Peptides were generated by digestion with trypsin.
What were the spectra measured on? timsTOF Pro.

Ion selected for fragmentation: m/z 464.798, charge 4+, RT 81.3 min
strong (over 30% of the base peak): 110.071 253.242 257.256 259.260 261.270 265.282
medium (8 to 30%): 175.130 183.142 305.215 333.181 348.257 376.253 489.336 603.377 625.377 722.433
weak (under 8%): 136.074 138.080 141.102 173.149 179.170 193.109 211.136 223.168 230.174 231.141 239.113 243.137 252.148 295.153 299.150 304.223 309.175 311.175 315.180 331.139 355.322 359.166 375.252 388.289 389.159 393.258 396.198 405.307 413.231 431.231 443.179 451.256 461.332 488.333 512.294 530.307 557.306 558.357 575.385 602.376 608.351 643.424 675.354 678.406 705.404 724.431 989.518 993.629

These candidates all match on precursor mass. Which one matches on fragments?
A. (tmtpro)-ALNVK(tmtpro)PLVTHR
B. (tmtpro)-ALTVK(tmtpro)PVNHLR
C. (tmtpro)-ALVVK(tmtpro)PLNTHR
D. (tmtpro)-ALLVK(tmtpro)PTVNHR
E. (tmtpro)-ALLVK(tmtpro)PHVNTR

Option A. The b and y ions that match come to 7 for A, 2 for B, 3 for C, 2 for D and 2 for E.

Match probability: 99%
Interpreted peaks: 110.071 [imm. H] | 376.253 [b1] | 603.377 [b3] | 489.336 [b2] | 722.433 [y6] | 305.215 [intact tag] | 348.257 [a1] | 625.377 [y5] | 575.385 [a3] | 705.404 [y6-NH3] | 512.294 [y4] | 295.153 [y2-NH3] | 608.351 [y5-NH3] | 396.198 [y3-NH3] | 413.231 [y3]